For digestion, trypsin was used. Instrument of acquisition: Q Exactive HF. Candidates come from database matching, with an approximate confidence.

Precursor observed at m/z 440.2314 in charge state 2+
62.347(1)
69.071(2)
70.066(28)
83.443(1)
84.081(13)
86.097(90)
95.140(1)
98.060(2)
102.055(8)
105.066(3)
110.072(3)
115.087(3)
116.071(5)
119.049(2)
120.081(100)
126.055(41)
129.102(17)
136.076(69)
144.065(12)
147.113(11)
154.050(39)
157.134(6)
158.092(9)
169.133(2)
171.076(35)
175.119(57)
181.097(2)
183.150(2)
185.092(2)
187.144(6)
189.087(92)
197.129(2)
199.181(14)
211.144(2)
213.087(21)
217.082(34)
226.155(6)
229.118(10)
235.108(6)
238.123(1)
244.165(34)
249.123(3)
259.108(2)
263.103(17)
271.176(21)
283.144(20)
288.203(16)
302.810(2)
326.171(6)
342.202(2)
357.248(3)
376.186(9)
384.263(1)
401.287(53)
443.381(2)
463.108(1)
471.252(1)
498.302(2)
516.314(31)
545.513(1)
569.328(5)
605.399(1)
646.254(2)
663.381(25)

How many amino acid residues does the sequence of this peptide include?
7 residues in total.

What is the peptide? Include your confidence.
SEFDIIR (very strong, 98%)

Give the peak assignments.
imm. L/I 86.097 | imm. E 102.055 | imm. F 120.081 | y1-17 158.092 | y1 175.119 | a2 189.087 | b2 217.082 | internal DI 229.118 | internal FD-28 235.108 | internal FD 263.103 | y2-17 271.176 | y2 288.203 | internal DII 342.202 | internal FDI 376.186 | y3-17 384.263 | y3 401.287 | y4-18 498.302 | y4 516.314 | y5 663.381

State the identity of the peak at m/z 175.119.
The ion observed at m/z 175.119 is y1. It represents the last residue (R), charge 1+.

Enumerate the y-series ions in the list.
y1, y2, y3, y4 and y5.